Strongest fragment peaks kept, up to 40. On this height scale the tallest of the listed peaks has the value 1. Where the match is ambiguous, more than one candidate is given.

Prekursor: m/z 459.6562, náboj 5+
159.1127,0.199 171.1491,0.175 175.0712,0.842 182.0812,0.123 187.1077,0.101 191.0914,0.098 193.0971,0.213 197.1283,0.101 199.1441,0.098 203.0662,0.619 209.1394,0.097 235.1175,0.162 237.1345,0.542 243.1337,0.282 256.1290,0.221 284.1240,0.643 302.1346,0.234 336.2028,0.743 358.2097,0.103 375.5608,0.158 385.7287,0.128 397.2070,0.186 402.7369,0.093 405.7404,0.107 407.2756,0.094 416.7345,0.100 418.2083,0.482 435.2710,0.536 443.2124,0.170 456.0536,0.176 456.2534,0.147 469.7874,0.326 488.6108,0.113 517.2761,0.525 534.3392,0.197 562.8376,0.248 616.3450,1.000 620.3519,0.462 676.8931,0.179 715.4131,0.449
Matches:
- GYKHTLNQIDSVKVWPRRP [0.90]
Modified residues: none
Chemical formula: C104H164N32O27
Precursor error: +0.1 ppm
Explained intensity: 18%
Backbone bonds with an ion: 5 of 18
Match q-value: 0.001
From protein: Alpha-2-HS-glycoprotein (AHSG, P12763)
Position in protein: 55-73
Protein's organism: Bos taurus
Observed mass: 2293.245 Da
Residues the ladder does not order: G1-Q8, S11-V12, V14-P19
Annotated peaks: a2 = 193.0971, y9³⁺ = 375.5608, y6²⁺ = 405.7404, precursor-H2O⁵⁺ = 456.0536, precursor-NH3⁵⁺ = 456.2534, y7²⁺ = 469.7874, y9²⁺ = 562.8376, y10²⁺ = 620.3519, y11²⁺ = 676.8931

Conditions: The biological source of the sample is Homo sapiens. Sample conditions: strain: LP-1; material: cell line MHC class I immunopeptides; extract: sequential acetonitrile elution (mix). Proteolytic digestion was not part of the sample preparation. Which instrument and fragmentation? Q Exactive and HCD.